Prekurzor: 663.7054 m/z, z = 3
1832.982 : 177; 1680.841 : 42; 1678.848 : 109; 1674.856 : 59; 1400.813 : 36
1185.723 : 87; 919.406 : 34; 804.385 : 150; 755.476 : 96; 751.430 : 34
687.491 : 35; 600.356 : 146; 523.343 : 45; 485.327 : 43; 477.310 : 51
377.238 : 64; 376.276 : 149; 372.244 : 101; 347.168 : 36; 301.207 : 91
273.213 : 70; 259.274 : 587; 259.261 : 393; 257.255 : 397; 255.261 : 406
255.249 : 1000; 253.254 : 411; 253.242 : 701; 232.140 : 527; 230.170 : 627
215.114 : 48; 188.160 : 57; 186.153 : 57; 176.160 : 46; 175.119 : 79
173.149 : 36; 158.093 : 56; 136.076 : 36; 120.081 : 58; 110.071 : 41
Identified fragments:
175.119: y_1+ +R
232.140: y_2+ +G
347.168: y_3+ +N(deam)
804.385: y_7+
919.406: y_8+ +D
301.207: b_1+ +(tmt)-A
372.244: b_2+ +A
485.327: b_3+ +L
600.356: b_4+ +D
1185.723: b_7+ +K(tmt)LD
1400.813: b_9+ +NT
158.093: y_1-NH3+
215.114: y_2-NH3+
273.213: a_1+
230.170: intact tag
Hits:
1) (tmt)-AALDK(tmt)LDNTEIN(deam)GR - 0.99
Mods: a TMT 6/10/11-plex tag on the N-terminus, a TMT 6/10/11-plex tag on K5 and deamidation on N12
Molecular formula: C79[13C]8H147N21[15N]2O29
Precursor error: -0.0 ppm
Matched intensity: 30%
Bond coverage: 10 of 13
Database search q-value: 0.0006

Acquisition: The biological source of the sample is Mytilus galloprovincialis. Sample details: material: oocytes; multiplexed conditions: seawater control, DMSO 1.5 M, ethylene glycol 1.5 M, each cryoprotectant with flash freezing or monitored slow freezing; fraction: 4. Digested with trypsin. Measured on LTQ Orbitrap Elite.